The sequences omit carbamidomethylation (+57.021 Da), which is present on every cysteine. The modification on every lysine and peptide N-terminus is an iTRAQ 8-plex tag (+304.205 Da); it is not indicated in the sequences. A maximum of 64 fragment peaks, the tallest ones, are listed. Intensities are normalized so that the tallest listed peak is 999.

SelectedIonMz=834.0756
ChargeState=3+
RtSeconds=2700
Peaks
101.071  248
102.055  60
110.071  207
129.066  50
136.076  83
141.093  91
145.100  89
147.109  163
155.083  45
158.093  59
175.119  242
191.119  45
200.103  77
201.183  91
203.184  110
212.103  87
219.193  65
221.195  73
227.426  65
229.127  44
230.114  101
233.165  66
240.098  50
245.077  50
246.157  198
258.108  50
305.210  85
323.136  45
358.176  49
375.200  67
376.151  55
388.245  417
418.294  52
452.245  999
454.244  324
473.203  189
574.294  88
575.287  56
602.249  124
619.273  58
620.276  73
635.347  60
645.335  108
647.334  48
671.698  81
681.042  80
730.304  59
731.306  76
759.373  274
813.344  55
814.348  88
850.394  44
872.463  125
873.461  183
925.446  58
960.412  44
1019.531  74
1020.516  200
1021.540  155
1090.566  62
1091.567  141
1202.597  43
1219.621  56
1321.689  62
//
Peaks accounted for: 452.245 b1; 759.373 y7; 101.071 imm. Q; 175.119 y1; 246.157 y2; 473.203 internal PPYD; 872.463 y8; 602.249 internal PPYDE; 645.335 y6; 574.294 y5; 136.076 imm. Y; 1019.531 y9; 375.200 y3; 1090.566 y10; 102.055 imm. E; 730.304 internal PPYDEQ; 158.093 y1-NH3; 376.151 internal PYD; 358.176 y3-NH3; 229.127 y2-NH3
Top candidate: M[Oxidation]PPYDEQTQAFINAAQEAR
Chance of being right: 0.99
Modified residues: oxidation on M1
Formula: C101[13C]7H166N29[15N]O36S
Theoretical neutral mass: 2499.2007 Da
Explained intensity: 44%
Residues the ladder does not order: P2-Q9, A15-Q16

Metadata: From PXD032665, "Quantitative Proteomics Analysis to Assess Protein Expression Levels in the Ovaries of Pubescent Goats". Origin (species): Capra hircus. Recorded for this sample: strain: Anhui white goat; material: ovary; itraq mix: prepubertal and pubertal ovaries. The enzyme used for digestion was trypsin. For these measurements the instrument was Q Exactive HF.